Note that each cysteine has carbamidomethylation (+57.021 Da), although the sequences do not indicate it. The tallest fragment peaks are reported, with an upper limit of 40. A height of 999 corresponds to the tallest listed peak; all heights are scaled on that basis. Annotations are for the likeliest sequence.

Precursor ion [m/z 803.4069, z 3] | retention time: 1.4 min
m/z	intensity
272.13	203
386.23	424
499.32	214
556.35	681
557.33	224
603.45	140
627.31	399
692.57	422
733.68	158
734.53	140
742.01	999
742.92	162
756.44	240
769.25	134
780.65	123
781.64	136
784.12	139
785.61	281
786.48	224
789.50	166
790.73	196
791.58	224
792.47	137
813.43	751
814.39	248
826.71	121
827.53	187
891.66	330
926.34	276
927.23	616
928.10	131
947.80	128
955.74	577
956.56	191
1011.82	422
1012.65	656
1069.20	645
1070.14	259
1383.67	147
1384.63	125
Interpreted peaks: 272.13 y2; 386.23 y3; 499.32 y4; 556.35 y5; 557.33 y5+i; 627.31 y6; 692.57 b13(2+); 742.01 b14(2+); 756.44 y7; 789.50 b15-H2O(2+); 813.43 y8; 814.39 y8+i; 891.66 b17(2+); 927.23 b18(2+); 955.74 b19(2+); 1011.82 b20(2+); 1069.20 b21(2+); 1383.67 b13; 1384.63 b13+i
Suggested sequence: (+42.01)-QGFELDATHGTAIVLGEAGINPR
Certainty: less likely
Close rivals: none found
Measured neutral mass: 2407.199 Da

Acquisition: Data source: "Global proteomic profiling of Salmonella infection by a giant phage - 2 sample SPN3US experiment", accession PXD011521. Proteins were digested with trypsin. Instrument | LTQ Orbitrap Velos. Expect fragment mass errors of up to 0.5 m/z.